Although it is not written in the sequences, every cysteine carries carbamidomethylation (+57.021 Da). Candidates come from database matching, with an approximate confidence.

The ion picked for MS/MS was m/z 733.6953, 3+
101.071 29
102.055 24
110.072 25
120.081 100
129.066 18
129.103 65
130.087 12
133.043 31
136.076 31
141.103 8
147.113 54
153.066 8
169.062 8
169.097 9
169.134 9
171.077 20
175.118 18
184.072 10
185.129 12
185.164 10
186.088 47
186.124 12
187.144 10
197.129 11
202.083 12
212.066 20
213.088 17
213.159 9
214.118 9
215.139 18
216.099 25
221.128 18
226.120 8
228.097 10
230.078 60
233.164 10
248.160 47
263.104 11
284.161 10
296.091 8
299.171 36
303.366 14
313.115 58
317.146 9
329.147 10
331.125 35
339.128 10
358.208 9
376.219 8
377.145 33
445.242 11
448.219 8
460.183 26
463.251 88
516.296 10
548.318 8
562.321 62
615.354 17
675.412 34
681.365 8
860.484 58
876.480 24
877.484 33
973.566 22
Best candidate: NDTFLGSTECTLGQIVSQTK
Probability correct: 99%
Chemical formula: C92H151N25O35S
Precursor mass error: +5.3 ppm
Species: Felis catus
Precursor neutral mass: 2198.064 Da
Explained peaks: 120.081 -> imm F | 463.251 -> y4 | 129.103 -> y1-H2O | 562.321 -> y5 | 230.078 -> b2 | 860.484 -> y8 | 313.115 -> b3-H2O | 147.113 -> y1 | 186.088 -> internal GQ | 248.160 -> y2 | 299.171 -> internal LGQ | 331.125 -> b3 | 133.043 -> imm C(cam) | 101.071 -> imm Q | 460.183 -> b4-H2O | 216.099 -> internal SQ | 102.055 -> imm E | 973.566 -> y9 | 212.066 -> b2-H2O | 215.139 -> internal TL | 202.083 -> a2 | 130.087 -> y1-NH3 | 445.242 -> y4-H2O | 197.129 -> internal TL-H2O | 187.144 -> internal TL-CO | 185.164 -> internal IV-CO | 213.159 -> internal IV | 358.208 -> y3-H2O | 317.146 -> internal SQT | 376.219 -> y3

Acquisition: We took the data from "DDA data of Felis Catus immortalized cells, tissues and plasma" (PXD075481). Taxon: Felis catus. Experimental condition: material: brain tissue; health: healthy. Protease used: trypsin. Tandem mass spectra were obtained on Q Exactive HF by means of HCD fragmentation.